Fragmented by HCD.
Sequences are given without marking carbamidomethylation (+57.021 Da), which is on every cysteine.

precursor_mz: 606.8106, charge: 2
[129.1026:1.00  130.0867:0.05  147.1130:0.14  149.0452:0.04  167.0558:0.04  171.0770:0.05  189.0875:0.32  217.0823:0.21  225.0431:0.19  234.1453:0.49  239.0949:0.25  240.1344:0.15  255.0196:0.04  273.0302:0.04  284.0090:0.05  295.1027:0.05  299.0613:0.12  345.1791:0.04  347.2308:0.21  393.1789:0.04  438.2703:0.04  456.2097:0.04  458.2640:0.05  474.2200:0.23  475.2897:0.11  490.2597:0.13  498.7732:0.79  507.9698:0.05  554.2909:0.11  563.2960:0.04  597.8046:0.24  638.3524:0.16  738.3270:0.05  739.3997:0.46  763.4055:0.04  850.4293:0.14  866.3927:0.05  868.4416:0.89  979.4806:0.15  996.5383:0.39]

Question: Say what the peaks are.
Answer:
- y1-H2O, 129.1026
- y1-NH3, 130.0867
- y1, 147.1130
- a2, 189.0875
- b2, 217.0823
- y2, 234.1453
- b3, 345.1791
- y3, 347.2308
- internal TYQ, 393.1789
- b4-H2O, 456.2097
- y4-NH3, 458.2640
- b4, 474.2200
- y4, 475.2897
- y8-NH3 2+, 490.2597
- y8 2+, 498.7732
- y9-H2O 2+, 554.2909
- y9 2+, 563.2960
- prec-H2O 2+, 597.8046
- y5, 638.3524
- b6, 738.3270
- y6, 739.3997
- y7-H2O, 850.4293
- b7, 866.3927
- y7, 868.4416
- b8, 979.4806
- y8, 996.5383

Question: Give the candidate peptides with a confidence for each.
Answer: SEKETYQLSK [0.99]

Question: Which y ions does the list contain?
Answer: y1, y2, y3, y4, y5, y6, y7, y8 and y9.

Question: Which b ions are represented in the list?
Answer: b2, b3, b4, b6, b7 and b8.